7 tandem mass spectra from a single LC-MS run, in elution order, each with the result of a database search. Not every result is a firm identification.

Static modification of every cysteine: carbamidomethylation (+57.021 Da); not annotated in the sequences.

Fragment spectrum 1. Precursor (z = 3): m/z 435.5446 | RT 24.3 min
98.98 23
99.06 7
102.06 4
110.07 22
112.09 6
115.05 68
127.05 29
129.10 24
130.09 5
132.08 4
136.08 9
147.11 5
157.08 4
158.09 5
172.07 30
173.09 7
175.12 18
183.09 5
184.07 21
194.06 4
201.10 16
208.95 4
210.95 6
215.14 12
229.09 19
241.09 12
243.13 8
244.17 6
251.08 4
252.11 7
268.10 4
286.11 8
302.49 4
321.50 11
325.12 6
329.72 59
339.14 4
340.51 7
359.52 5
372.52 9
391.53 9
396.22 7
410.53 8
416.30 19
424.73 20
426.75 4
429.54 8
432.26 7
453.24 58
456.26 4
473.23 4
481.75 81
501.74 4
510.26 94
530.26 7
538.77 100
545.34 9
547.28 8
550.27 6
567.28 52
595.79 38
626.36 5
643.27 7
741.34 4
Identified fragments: 175.12 = y1 +R, 396.22 = y8(2+), 424.73 = y9(2+) +G, 453.24 = y10(2+) +G, 481.75 = y11(2+) +G, 510.26 = y12(2+) +G, 538.77 = y13(2+) +G, 567.28 = y14(2+) +G, 595.79 = y15(2+) +G, 115.05 = b2 +GG, 172.07 = b3 +G, 229.09 = b4 +G, 286.11 = b5 +G, 158.09 = y1-NH3, 473.23 = y11-NH3(2+), 501.74 = y12-NH3(2+), 530.26 = y13-NH3(2+), 268.10 = b5-H2O, 325.12 = b6-H2O, 201.10 = a4, 429.54 = p-H2O(3+), 112.09 = immonium R-NH3
Proposed peptide: GGGGGGGGGGFGGGR[+28.0313]GR
P(correct): 0.80
Alternative assignments: none in contention

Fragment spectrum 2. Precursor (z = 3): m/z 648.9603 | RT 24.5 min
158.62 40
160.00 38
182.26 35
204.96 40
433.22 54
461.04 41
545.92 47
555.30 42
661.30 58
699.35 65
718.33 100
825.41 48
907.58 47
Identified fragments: 433.22 = y5, 661.30 = y9, 718.33 = y10 +G, 555.30 = b5, 699.35 = b7 +SG
Proposed peptide: RGINNSGPGN[+0.9840]GGGSGGGGGGGSGR isolated at M+1
P(correct): 0.60
Alternative assignments: none in contention

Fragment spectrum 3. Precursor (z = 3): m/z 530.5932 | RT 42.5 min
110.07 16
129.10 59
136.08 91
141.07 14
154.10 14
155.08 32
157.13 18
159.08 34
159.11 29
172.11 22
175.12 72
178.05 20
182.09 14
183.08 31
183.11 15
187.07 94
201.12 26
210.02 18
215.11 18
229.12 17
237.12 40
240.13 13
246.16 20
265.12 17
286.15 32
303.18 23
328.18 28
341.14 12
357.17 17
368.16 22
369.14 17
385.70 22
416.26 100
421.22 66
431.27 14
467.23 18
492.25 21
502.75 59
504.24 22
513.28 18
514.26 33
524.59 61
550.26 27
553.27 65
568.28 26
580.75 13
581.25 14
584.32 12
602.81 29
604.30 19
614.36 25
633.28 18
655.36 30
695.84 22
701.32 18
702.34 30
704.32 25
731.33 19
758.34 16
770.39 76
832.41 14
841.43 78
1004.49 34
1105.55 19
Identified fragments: 175.12 = y1 +R, 303.18 = y2 +Q, 431.27 = y3 +K, 584.32 = y4 +H[+15.9949], 655.36 = y5 +A, 328.18 = y5(2+), 770.39 = y6 +D, 385.70 = y6(2+), 841.43 = y7 +A, 421.22 = y7(2+), 1004.49 = y8 +Y, 502.75 = y8(2+), 1105.55 = y9 +T, 553.27 = y9(2+), 602.81 = y10(2+) +V, 695.84 = y12(2+) +GE, 286.15 = y2-NH3, 182.09 = b2-H2O, 183.08 = b2-NH3, 368.16 = b4-H2O, 369.14 = b4-NH3, 467.23 = b5-H2O, 568.28 = b6-H2O, 731.33 = b7-H2O, 172.11 = a2, 524.59 = p-H2O(3+), 159.08 = int GE-CO, 183.11 = int VT-H2O, 187.07 = int GE, 201.12 = int VT, 229.12 = int EV, 237.12 = int TY-CO, 265.12 = int TY, 357.17 = int AGEV, 110.07 = immonium H, 136.08 = immonium Y
Proposed peptide: QAGEVTYADAH[+15.9949]KQR
P(correct): 0.90
Alternative assignments: none in contention
Mass error: -1.0 ppm | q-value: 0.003 | Protein: Serine-arginine protein 55 (B52, P26686)

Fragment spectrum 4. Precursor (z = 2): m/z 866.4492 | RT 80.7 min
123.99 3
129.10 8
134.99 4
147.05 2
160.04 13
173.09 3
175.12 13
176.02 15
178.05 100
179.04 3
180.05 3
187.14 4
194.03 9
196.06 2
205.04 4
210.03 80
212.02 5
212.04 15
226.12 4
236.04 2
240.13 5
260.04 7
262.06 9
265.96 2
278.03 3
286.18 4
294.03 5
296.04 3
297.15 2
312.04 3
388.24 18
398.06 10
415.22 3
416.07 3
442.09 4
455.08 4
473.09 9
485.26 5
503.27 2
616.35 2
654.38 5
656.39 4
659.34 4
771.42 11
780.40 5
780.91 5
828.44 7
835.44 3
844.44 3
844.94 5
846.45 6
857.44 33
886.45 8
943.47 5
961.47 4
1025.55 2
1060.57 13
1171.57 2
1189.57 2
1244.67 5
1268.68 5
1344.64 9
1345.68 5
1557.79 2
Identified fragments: 175.12 = y1 +R, 388.24 = y3 +GR, 503.27 = y4 +N[+0.9840], 616.35 = y5 +L, 846.45 = y7 +TE, 961.47 = y8 +D, 1189.57 = y10 +LD, 659.34 = y11(2+) +K, 780.40 = y13(2+) +IE, 173.09 = b2 +TA, 286.18 = b3 +I, 415.22 = b4 +E, 656.39 = b6 +KL, 771.42 = b7 +D, 886.45 = b8 +D, 1344.64 = b12, 1557.79 = b14 +GR, 828.44 = y7-H2O, 943.47 = y8-H2O, 1171.57 = y10-H2O, 485.26 = b9-H2O(2+), 857.44 = p-H2O(2+), 780.91 = y13(2+) isotope
Proposed peptide: TAIEKLDDTELN[+0.9840]GRR
P(correct): 0.99
Alternative assignments: none in contention
Mass error: +2.3 ppm | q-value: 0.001 | Protein: Serine-arginine protein 55 (B52, P26686)

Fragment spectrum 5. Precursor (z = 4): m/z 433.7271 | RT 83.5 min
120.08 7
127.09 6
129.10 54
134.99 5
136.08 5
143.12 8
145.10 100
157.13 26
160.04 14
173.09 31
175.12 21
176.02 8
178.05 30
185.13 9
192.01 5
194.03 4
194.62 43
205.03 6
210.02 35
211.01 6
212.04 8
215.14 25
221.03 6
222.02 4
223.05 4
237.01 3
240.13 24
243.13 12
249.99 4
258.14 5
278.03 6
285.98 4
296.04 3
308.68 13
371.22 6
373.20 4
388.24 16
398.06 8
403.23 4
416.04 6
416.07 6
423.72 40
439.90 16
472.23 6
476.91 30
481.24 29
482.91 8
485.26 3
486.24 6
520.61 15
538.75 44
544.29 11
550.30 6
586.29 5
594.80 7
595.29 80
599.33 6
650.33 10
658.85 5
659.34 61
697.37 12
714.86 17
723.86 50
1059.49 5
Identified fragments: 175.12 = y1 +R, 388.24 = y3 +GR, 194.62 = y3(2+), 308.68 = y5(2+) +LN[+0.9840], 373.20 = y6(2+) +E, 423.72 = y7(2+) +T, 481.24 = y8(2+) +D, 538.75 = y9(2+) +D, 595.29 = y10(2+) +L, 659.34 = y11(2+) +K, 439.90 = y11(3+), 723.86 = y12(2+) +E, 482.91 = y12(3+), 520.61 = y13(3+) +I, 544.29 = y14(3+) +A, 173.09 = b2 +TA, 371.22 = y3-NH3, 485.26 = y4-H2O, 486.24 = y4-NH3, 599.33 = y5-NH3, 472.23 = y8-H2O(2+), 586.29 = y10-H2O(2+), 650.33 = y11-H2O(2+), 714.86 = y12-H2O(2+), 145.10 = a2, 157.13 = int AI-CO, 185.13 = int AI, 215.14 = int IE-CO, 240.13 = int EK-H2O, 243.13 = int IE, 258.14 = int EK
Proposed peptide: TAIEKLDDTELN[+0.9840]GRR
P(correct): 0.99
Alternative assignments: none in contention
Mass error: -0.3 ppm | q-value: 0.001 | Protein: Serine-arginine protein 55 (B52, P26686)

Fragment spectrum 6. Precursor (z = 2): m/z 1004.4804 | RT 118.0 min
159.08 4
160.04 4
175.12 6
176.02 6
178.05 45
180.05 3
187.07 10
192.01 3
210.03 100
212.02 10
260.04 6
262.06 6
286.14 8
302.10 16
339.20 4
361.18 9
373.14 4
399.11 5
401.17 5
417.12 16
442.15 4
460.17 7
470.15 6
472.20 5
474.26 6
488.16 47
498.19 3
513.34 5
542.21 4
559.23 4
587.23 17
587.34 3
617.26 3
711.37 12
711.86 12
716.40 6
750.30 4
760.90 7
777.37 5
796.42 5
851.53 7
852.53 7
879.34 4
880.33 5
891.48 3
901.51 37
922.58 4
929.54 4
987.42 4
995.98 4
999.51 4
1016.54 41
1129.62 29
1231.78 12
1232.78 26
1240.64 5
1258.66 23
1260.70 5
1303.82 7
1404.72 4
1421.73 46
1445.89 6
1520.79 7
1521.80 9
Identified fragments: 175.12 = y1 +R, 361.18 = y3 +GE, 474.26 = y4 +L, 587.34 = y5 +L, 716.40 = y6 +E, 901.51 = y8 +GK, 1016.54 = y9 +N[+0.9840], 1129.62 = y10 +L, 1258.66 = y11 +E, 1421.73 = y12 +Y, 711.37 = y12(2+), 1520.79 = y13 +V, 760.90 = y13(2+), 796.42 = y14(2+) +A, 187.07 = b2 +DA, 302.10 = b3 +D, 417.12 = b4 +D, 488.16 = b5 +A, 587.23 = b6 +V, 750.30 = b7 +Y, 879.34 = b8 +E, 999.51 = y9-NH3, 1240.64 = y11-H2O, 399.11 = b4-H2O, 470.15 = b5-H2O, 159.08 = a2, 460.17 = a5, 286.14 = int DAV, 373.14 = int ADDA, 401.17 = int DDAV, 1521.80 = y13 isotope
Proposed peptide: DADDAVYELN[+0.9840]GKELLGER
P(correct): 0.99
Alternative assignments: none in contention
Mass error: +1.5 ppm | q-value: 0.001 | Protein: Serine-arginine protein 55 (B52, P26686)

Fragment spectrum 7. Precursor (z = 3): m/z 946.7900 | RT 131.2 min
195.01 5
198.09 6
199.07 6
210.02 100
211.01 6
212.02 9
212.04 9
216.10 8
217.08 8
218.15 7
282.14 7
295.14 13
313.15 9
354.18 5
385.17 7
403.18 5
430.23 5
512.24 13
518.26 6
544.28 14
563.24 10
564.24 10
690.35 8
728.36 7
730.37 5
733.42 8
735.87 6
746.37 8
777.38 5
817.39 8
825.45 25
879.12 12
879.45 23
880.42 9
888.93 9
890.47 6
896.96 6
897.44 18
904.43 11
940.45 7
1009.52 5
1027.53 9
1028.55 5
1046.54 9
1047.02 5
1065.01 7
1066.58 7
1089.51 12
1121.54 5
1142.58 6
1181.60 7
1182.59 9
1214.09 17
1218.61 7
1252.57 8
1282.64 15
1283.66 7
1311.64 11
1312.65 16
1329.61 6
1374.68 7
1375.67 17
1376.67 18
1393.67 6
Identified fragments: 218.15 = y2 +AK, 817.39 = y8, 904.43 = y9 +S, 1089.51 = y11 +GQ, 1252.57 = y12 +Y, 1065.01 = y19(2+), 1121.54 = y20(2+) +L, 1214.09 = y22(2+) +GQ, 216.10 = b2 +QS, 313.15 = b3 +P, 198.09 = b2-H2O, 199.07 = b2-NH3, 295.14 = b3-H2O
Proposed peptide: QSPVGQLFRPDN[+0.9840]FVYGQSGAGNNWAK
P(correct): 0.80
Alternative assignments: none in contention

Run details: The material is from Drosophila melanogaster. The study maps in vivo protein partners of Dicer-2 in adult fruit flies by anti-GFP immunoprecipitation and mass spectrometry. Dicer-2 null flies complemented with wild-type, helicase-mutant or RNase III-mutant GFP::Dicer-2 were compared with control lines (wild-type and GFP-expressing) after mock (TRIS) or Drosophila C virus injection, in triplicate. Conditions of this sample: material: whole adult flies; extract: anti-GFP immunoprecipitate. The proteins were cleaved with trypsin. Spectrometer: Q Exactive.